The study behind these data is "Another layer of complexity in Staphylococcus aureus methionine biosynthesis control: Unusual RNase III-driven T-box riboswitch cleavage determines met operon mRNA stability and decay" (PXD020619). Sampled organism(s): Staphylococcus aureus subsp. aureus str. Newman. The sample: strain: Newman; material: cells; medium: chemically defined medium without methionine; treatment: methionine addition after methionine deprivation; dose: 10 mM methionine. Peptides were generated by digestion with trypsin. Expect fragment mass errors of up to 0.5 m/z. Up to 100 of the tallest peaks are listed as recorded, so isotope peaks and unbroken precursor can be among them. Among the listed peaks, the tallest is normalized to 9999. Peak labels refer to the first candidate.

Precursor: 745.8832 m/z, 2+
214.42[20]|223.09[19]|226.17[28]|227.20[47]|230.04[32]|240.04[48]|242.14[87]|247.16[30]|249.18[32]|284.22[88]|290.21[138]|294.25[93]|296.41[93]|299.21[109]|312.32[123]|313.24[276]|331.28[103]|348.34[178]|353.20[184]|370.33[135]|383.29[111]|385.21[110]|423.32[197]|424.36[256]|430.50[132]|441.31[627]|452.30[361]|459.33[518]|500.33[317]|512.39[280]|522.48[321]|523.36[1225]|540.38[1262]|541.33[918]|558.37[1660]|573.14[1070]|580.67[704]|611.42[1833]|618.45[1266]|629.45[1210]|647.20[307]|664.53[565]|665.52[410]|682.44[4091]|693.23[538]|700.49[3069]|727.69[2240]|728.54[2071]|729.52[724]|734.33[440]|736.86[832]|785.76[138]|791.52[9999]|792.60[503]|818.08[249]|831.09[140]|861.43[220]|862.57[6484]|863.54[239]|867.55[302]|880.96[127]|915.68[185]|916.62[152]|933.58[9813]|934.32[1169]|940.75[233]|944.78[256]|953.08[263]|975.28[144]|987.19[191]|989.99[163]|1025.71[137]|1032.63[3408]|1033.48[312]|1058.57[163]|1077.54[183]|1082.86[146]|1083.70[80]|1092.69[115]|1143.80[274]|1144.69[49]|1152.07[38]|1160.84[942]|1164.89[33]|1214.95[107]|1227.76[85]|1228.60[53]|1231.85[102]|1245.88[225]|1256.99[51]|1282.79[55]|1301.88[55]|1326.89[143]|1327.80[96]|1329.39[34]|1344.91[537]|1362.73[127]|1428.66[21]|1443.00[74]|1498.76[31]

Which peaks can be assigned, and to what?
523.36,y5
791.52,y8
862.57,y9
933.58,y10
1032.63,y11
1160.84,y12
459.33,b5
558.37,b6
629.45,b7
700.49,b8
1245.88,b14
1344.91,b15
1143.80,y12-NH3
313.24,b4-H2O
441.31,b5-H2O
540.38,b6-H2O
611.42,b7-H2O
682.44,b8-H2O
736.86,precursor-H2O²⁺
792.60,y8 M+1
863.54,y9 M+1
1033.48,y11 M+1
1144.69,y12-NH3 M+1

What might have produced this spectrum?
TGTAQVAAPNGGGYVK [0.99]

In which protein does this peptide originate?
Penicillin-binding protein 1 (pbpA, A0A0H3K8A4), residues 514 to 529.

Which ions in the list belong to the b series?
b5, b6, b7, b8, b14 and b15.

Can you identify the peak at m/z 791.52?
The m/z 791.52 peak is y8, meaning the last 8 residues (PNGGGYVK), charge 1+.

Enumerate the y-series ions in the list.
y5, y8, y9, y10, y11 and y12.